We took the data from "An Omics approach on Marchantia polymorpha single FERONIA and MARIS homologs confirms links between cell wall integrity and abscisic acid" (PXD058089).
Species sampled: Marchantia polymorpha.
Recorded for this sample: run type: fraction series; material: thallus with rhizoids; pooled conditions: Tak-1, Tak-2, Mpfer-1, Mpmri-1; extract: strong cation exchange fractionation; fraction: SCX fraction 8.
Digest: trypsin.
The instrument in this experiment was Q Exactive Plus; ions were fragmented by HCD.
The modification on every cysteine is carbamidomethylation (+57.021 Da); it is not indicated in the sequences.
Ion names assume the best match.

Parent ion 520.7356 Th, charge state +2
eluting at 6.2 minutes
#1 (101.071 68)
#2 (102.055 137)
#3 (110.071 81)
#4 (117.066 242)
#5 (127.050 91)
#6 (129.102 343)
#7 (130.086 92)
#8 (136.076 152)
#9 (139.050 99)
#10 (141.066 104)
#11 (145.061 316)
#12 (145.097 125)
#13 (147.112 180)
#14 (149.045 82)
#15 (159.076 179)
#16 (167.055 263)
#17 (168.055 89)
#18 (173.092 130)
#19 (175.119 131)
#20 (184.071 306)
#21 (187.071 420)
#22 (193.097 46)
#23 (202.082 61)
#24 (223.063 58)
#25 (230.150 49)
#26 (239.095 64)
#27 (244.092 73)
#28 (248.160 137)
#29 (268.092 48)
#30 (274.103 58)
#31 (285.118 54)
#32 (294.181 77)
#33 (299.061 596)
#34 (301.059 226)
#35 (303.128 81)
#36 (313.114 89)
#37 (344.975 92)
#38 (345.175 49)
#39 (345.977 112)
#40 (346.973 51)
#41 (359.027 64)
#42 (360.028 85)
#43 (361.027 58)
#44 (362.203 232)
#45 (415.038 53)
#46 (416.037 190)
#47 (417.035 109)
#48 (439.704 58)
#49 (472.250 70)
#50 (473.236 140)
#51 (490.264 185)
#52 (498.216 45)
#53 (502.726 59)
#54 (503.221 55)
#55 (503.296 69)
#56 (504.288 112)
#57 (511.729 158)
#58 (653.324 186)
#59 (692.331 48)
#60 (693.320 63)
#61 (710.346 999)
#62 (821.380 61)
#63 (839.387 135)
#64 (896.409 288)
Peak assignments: 147.112 -> y1, 248.160 -> y2, 362.203 -> y3, 490.264 -> y4, 653.324 -> y5, 710.346 -> y6, 839.387 -> y7, 896.409 -> y8, 145.061 -> b2, 202.082 -> b3, 129.102 -> y1-18, 130.086 -> y1-17, 230.150 -> y2-18, 345.175 -> y3-17, 472.250 -> y4-18, 473.236 -> y4-17, 692.331 -> y6-18, 693.320 -> y6-17, 821.380 -> y7-18, 439.704 -> y8-18^2+, 127.050 -> b2-18, 184.071 -> b3-18, 313.114 -> b4-18, 117.066 -> a2, 511.729 -> precursor-18^2+, 159.076 -> internal GE-28, 187.071 -> internal GE, 244.092 -> internal GEG, 274.103 -> internal SGE, 101.071 -> immonium Q, 102.055 -> immonium E, 136.076 -> immonium Y
Peptide: GSGEGYQNTK
Assignment confidence: confident, 99%
Modified residues: none | Chemical formula: C42H65N13O18 | Calculated monoisotopic mass: 1039.4571 Da | Precursor error: -0.4 ppm | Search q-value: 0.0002 | Observed mass: 1039.457 Da | Order not shown by the fragments: G1-S2